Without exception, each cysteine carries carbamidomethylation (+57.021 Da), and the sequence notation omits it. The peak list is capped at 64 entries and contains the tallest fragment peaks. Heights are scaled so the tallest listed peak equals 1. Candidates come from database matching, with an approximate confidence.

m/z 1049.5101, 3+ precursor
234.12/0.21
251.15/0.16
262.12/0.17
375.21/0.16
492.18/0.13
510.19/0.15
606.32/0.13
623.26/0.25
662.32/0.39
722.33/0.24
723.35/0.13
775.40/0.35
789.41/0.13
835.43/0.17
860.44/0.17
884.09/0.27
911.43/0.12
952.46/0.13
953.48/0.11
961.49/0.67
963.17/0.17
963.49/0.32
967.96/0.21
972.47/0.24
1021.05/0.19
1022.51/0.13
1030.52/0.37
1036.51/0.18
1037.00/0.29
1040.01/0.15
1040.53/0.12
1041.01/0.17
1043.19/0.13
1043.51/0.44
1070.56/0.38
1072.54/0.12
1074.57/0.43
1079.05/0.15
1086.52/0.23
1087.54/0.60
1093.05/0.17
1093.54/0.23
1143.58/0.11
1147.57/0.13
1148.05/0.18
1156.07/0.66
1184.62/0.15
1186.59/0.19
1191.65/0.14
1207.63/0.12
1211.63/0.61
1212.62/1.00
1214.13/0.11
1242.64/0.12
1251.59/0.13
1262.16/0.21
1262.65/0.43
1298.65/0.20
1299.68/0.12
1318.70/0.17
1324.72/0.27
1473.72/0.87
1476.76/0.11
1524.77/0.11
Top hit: SGDSYLVLHNGPEEVSHLHLWIGQQSSR with an M+1 precursor (very likely)
Chemical formula: C138H209N41O44
Theoretical neutral mass: 3144.5377 Da
Share of listed intensity explained: 58%
Taxon: Homo sapiens
Precursor neutral mass: 3145.508 Da (M+1 peak)
Order taken from the database: S1-Y5, G11-P12, E13-H17, G23-R28
Matched peaks:
* 251.15 = internal LH
* 492.18 = b5-H2O
* 510.19 = b5
* 606.32 = y10^2
* 623.26 = b6
* 662.32 = y6
* 722.33 = b7
* 775.40 = y7
* 835.43 = b8
* 911.43 = b17^2
* 953.48 = y16^2
* 961.49 = y8
* 967.96 = b18^2
* 972.47 = b9
* 1030.52 = y18^2
* 1036.51 = b19^2
* 1043.19 = precursor-H2O^3
* 1043.51 = precursor-NH3^3
* 1074.57 = y9
* 1079.05 = y19-NH3^2
* 1086.52 = b10
* 1087.54 = y19^2
* 1093.05 = b20^2
* 1147.57 = y20-NH3^2
* 1156.07 = y20^2
* 1211.63 = y10
* 1212.62 = y21^2
* 1242.64 = b22^2
* 1262.16 = y22^2
* 1318.70 = y23^2
* 1324.72 = y11

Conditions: Species sampled: Homo sapiens. Experimental condition: material: lung tissue; clinical group: lung adenocarcinoma tumor; method: nanoLC-MS/MS, Q Exactive Plus, data-dependent, label-free. Fragmentation was carried out by HCD.